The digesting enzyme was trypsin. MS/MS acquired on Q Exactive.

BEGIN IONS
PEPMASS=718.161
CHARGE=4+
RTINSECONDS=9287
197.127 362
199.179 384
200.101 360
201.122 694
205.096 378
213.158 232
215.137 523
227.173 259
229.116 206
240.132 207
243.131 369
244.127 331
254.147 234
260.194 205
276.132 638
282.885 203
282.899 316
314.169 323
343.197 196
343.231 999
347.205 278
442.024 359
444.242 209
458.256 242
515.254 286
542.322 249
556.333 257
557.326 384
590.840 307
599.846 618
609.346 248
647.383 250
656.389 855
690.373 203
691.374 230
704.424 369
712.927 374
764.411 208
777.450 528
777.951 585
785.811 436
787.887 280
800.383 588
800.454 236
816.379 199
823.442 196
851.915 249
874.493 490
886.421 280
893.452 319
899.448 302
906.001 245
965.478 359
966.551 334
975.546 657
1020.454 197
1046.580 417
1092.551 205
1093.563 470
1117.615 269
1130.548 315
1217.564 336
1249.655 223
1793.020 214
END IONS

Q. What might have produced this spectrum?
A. {"RGFIKPEVALSLLEAQAATGFIVDPVK": "99%"}

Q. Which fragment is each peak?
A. 244.13 int(AAT); 314.17 int(LEA); 343.23 y3+; 458.26 y4+; 542.32 b15+++; 556.33 b10++; 557.33 y5+; 590.84 b11-H2O++; 599.85 b11++; 647.38 b12-H2O++; 656.39 b12++; 704.42 b13-NH3++; 712.93 b13++; 777.45 b14++; 777.95 b14++ M+1; 800.45 y7-NH3+; 874.49 y8+; 975.55 y9+; 1046.58 y10+; 1117.62 y11+